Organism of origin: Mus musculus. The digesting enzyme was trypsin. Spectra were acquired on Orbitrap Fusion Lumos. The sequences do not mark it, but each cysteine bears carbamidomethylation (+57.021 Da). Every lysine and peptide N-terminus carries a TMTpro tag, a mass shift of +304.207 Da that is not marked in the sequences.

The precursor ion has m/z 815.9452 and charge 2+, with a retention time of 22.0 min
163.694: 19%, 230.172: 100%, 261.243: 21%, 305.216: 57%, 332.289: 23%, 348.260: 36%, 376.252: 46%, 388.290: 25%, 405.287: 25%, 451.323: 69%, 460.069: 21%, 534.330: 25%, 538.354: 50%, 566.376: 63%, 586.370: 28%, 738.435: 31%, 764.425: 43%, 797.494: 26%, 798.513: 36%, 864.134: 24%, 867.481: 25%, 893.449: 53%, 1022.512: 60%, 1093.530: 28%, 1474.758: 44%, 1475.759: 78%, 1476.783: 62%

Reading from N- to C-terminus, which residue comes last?
Residue: lysine (K).

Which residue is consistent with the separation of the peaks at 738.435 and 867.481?
Spacing 129.046 -> glutamate (E), residue mass 129.043.

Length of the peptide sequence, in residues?
It has 10 residues.

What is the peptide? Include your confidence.
AGTTEEEASK
Match confidence: confident, 99%

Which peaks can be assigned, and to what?
451.323 -> y1, 538.354 -> y2, 738.435 -> y4, 867.481 -> y5, 376.252 -> b1, 534.330 -> b3, 764.425 -> b5, 893.449 -> b6, 1022.512 -> b7, 1093.530 -> b8, 348.260 -> a1, 405.287 -> a2, 305.216 -> tag ion

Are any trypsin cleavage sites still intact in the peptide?
It has none.

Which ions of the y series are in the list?
y1, y2, y4 and y5.

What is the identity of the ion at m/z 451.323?
The signal at m/z 451.323 is annotated y1: the last residue (K), charge 1+.

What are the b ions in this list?
b1, b3, b5, b6, b7 and b8.